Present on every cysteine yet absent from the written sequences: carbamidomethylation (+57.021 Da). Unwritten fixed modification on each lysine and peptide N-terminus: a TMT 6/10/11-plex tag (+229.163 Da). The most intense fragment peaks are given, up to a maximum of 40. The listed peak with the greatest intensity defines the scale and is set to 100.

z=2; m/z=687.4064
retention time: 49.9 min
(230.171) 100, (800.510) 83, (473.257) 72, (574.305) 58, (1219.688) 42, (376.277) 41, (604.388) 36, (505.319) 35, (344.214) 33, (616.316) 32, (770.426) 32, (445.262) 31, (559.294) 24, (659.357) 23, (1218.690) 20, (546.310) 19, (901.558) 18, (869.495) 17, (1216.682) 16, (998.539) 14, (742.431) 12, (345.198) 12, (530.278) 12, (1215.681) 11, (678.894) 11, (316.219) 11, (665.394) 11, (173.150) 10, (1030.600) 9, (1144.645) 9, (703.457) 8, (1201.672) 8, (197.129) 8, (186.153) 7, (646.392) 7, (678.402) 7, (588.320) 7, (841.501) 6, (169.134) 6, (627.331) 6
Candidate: NETPVVEK (high, 99%)
PTMs: only the fixed ones | Elemental formula: C55[13C]8H106N12[15N]2O19 | Error: +1.1 ppm | Share of listed intensity explained: 72% | Backbone bonds with an ion: 7 of 7 | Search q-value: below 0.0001 | Protein: Anon1A4 (Df31, O16043) | Protein positions: 9-16 | Protein's organism: Drosophila melanogaster | Stretches of unproven order: none
Ions assigned: 169.134 is PV-CO internal, 197.129 is PV internal, 230.171 is tag ion, 316.219 is a(1), 344.214 is b(1), 376.277 is y(1), 445.262 is a(2), 473.257 is b(2), 505.319 is y(2), 546.310 is a(3), 574.305 is b(3), 604.388 is y(3), 678.402 is parent-H2O++, 678.894 is parent-NH3++, 703.457 is y(4), 742.431 is a(5), 770.426 is b(5), 800.510 is y(5), 841.501 is a(6), 869.495 is b(6), 901.558 is y(6), 998.539 is b(7), 1030.600 is y(7)

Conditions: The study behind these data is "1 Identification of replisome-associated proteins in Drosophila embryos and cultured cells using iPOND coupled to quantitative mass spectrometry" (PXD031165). In terms of species, the sample is from Drosophila melanogaster. Experimental condition: extract: iPOND streptavidin pull-down of EdU-labelled nascent chromatin; multiplexed conditions: EdU pulse and thymidine chase replicates. Digestion enzyme: trypsin. Frag. method: HCD.